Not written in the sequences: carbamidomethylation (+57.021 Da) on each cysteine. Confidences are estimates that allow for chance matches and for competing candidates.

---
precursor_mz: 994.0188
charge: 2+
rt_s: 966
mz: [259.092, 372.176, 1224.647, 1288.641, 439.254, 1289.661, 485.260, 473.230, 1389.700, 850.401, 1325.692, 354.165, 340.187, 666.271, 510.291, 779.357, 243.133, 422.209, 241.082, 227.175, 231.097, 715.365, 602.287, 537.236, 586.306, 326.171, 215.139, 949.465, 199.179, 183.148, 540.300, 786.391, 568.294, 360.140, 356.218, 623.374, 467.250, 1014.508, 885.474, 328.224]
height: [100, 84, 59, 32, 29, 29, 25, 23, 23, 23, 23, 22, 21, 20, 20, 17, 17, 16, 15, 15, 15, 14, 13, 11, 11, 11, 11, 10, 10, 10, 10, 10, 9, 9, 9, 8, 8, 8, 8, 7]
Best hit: EEIILTPIEVAIEDM[Oxidation]QK
Probability: 99%
Chemical formula: C87H147N19O31S
Monoisotopic mass: 1986.0231 Da
Precursor error: -0.0 ppm
Share of listed intensity explained: 82%
Bond coverage: 11 of 16
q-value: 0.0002
Stretches of unproven order: P7-E9, M15-K17
Peaks accounted for:
- 199.179: internal-II-CO
- 215.139: internal-LT
- 227.175: internal-II
- 231.097: a2
- 241.082: b2-H2O
- 243.133: internal-EI
- 259.092: b2
- 328.224: internal-ILT
- 340.187: internal-PIE
- 354.165: b3-H2O
- 356.218: internal-EII
- 372.176: b3
- 422.209: y3
- 439.254: internal-PIEV
- 467.250: b4-H2O
- 485.260: b4
- 510.291: internal-PIEVA
- 537.236: y4
- 623.374: internal-PIEVAI
- 666.271: y5
- 715.365: y6-CH4SO
- 779.357: y6
- 850.401: y7
- 949.465: y8
- 1014.508: y9-CH4SO
- 1224.647: y11-CH4SO
- 1288.641: y11
- 1325.692: y12-CH4SO
- 1389.700: y12

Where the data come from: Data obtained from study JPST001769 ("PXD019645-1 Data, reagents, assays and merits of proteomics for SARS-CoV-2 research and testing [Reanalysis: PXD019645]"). The enzyme used for digestion was trypsin. Spectra were acquired on Orbitrap Fusion Lumos.